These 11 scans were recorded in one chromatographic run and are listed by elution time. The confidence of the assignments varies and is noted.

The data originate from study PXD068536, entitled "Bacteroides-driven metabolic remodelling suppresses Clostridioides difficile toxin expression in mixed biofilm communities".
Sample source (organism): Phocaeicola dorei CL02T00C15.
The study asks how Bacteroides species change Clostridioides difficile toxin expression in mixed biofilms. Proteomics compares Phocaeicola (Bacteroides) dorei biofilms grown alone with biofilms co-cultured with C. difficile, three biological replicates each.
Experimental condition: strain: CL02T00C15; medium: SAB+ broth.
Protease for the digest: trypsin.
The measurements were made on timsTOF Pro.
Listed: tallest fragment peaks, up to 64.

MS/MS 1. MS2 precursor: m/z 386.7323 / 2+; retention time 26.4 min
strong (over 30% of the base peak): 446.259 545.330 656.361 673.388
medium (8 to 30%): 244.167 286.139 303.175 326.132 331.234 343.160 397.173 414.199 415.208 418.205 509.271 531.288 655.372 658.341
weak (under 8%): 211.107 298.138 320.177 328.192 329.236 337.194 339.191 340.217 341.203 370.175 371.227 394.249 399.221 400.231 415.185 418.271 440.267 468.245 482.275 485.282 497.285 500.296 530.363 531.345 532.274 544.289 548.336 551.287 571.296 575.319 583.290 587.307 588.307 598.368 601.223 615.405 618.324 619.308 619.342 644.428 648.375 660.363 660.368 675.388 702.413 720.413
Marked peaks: 211.107 b2-NH3+ | 286.139 VDA internal | 328.192 y6-H2O++ | 331.234 y3+ | 337.194 y6++ | 343.160 QVD internal | 399.221 VDAL internal | 414.199 QVDA internal | 446.259 y4+ | 545.330 y5+ | 655.372 y6-H2O+ | 656.361 y6-NH3+ | 673.388 y6+
Possible identities: {"VQVDALK": 0.60}

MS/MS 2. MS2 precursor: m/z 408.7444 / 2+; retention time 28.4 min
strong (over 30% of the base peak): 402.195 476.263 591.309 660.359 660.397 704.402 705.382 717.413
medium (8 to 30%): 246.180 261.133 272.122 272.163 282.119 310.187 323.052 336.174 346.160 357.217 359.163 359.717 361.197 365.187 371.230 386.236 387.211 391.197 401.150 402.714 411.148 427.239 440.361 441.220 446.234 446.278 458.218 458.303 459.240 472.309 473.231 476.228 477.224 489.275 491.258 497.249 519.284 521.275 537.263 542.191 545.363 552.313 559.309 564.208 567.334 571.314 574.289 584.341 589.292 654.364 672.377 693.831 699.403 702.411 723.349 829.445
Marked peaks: 246.180 y2+ | 272.122 b3+ | 545.363 y5+ | 571.314 b6+ | 660.397 y6+ | 699.403 y7-H2O+ | 717.413 y7+
Possible identities: {"VGDISVVK": 0.55}

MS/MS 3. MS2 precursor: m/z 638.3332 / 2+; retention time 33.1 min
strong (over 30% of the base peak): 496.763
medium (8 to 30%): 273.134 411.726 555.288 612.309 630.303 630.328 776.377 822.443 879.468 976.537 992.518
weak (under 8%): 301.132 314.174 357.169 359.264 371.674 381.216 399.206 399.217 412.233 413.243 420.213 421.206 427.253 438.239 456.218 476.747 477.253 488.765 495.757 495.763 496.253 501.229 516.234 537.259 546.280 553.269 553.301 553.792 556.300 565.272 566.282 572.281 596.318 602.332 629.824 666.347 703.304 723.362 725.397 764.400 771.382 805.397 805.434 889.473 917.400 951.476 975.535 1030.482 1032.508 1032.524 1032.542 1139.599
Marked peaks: nothing assigned
Possible identities: not identified

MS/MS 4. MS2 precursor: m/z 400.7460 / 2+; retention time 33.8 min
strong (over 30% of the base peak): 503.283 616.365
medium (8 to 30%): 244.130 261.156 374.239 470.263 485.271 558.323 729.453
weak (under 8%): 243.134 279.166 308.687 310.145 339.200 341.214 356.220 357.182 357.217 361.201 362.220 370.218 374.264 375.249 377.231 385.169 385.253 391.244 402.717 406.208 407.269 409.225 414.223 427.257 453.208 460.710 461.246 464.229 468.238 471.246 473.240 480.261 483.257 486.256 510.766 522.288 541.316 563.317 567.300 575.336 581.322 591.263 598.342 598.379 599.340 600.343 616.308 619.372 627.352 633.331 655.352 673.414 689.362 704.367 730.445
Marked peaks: 243.134 IE internal | 244.130 y2-NH3+ | 261.156 y2+ | 308.687 y5++ | 356.220 y6-H2O++ | 357.217 y3-NH3+ | 374.239 y3+ | 427.257 b4+ | 470.263 IELN internal | 485.271 y4-H2O+ | 486.256 y4-NH3+ | 503.283 y4+ | 599.340 y5-NH3+ | 616.365 y5+ | 729.453 y6+
Possible identities: {"ALIELNK": 0.90}
Modified residues: none | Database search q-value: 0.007

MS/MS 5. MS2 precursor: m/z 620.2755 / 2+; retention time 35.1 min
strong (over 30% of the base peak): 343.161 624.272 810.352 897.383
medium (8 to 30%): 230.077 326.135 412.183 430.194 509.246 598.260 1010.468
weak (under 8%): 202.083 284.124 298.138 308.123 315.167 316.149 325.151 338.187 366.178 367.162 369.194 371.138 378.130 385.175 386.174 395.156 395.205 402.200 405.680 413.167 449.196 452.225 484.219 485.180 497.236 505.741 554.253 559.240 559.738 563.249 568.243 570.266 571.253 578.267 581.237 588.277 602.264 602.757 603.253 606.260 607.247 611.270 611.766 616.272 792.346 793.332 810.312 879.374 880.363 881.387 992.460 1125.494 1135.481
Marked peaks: nothing assigned
Possible identities: no peptide assigned

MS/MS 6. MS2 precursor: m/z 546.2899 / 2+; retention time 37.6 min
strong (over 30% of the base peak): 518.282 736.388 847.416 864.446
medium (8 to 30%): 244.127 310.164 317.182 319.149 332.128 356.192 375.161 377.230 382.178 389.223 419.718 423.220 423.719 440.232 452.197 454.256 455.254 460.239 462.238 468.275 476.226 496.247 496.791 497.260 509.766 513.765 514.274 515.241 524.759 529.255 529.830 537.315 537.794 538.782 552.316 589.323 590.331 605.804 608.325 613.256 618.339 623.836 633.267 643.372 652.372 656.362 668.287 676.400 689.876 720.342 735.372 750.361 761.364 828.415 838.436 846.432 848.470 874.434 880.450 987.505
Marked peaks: 356.192 b3+ | 423.719 y7-H2O++ | 518.282 y4+ | 589.323 y5+ | 736.388 y6+ | 846.432 y7-H2O+ | 847.416 y7-NH3+ | 864.446 y7+
Possible identities: {"NIQFAEIEK": 0.80}

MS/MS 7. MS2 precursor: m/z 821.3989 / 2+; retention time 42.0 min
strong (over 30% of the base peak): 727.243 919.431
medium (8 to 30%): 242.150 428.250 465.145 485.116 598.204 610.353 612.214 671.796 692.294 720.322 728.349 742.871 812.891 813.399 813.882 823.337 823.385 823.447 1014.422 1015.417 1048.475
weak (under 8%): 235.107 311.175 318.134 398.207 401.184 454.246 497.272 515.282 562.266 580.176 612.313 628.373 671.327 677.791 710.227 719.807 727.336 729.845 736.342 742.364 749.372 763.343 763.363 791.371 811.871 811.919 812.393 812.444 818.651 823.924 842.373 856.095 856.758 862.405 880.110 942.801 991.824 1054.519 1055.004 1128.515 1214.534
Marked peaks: nothing assigned
Possible identities: no confident match

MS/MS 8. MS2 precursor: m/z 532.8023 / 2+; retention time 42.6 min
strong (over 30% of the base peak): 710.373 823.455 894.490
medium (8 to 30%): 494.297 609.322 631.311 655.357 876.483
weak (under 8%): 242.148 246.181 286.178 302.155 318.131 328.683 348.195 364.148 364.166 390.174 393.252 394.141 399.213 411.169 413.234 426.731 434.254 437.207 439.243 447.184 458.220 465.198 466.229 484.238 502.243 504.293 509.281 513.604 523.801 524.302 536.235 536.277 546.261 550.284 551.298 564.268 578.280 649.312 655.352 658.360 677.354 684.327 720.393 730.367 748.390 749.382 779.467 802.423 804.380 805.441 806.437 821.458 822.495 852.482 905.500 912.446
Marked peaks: nothing assigned
Possible identities: none found

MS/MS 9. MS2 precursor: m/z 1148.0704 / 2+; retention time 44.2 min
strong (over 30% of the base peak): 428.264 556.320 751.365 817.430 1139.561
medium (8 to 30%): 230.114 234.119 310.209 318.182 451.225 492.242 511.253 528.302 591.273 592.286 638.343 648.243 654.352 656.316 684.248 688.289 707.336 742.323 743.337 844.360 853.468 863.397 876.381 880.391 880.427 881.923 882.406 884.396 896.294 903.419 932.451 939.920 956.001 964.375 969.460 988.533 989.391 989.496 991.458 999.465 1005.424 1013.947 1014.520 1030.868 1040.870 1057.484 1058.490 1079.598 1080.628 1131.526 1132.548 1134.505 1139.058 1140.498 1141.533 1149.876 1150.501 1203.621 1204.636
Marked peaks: 428.264 y4+ | 556.320 y5+ | 591.273 b5+ | 688.289 b6-NH3+ | 817.430 y7+ | 1139.058 parent-H2O++ | 1139.561 parent-NH3++
Possible identities: {"VFENTNSSTLSQGLNFQPGVR": 0.60}

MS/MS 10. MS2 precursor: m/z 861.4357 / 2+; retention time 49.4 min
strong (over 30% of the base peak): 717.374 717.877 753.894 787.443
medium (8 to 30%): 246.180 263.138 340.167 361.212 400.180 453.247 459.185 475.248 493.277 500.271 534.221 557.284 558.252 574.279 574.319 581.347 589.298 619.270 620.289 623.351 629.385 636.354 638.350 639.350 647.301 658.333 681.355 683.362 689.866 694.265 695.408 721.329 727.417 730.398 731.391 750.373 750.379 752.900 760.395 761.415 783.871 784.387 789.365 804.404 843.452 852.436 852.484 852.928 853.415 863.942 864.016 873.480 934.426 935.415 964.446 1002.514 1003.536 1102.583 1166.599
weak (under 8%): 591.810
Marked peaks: 246.180 y2+ | 361.212 y3+ | 475.248 y4+ | 557.284 y5-NH3+ | 574.319 y5+ | 760.395 y6+ | 873.480 y7+ | 1002.514 y8+
Possible identities: {"GVNGASAYELWVNDVK": 0.90}
Modified residues: none | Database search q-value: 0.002

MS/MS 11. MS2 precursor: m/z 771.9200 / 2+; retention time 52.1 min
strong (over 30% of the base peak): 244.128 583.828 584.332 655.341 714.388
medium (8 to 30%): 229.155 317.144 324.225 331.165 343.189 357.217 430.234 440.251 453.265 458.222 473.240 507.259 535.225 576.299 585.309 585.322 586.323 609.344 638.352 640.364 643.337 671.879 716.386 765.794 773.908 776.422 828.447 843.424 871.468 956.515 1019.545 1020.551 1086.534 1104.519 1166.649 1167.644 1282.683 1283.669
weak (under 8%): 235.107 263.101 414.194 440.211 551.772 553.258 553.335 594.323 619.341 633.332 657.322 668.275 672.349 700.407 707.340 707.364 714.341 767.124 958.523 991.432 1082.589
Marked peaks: nothing assigned
Possible identities: unknown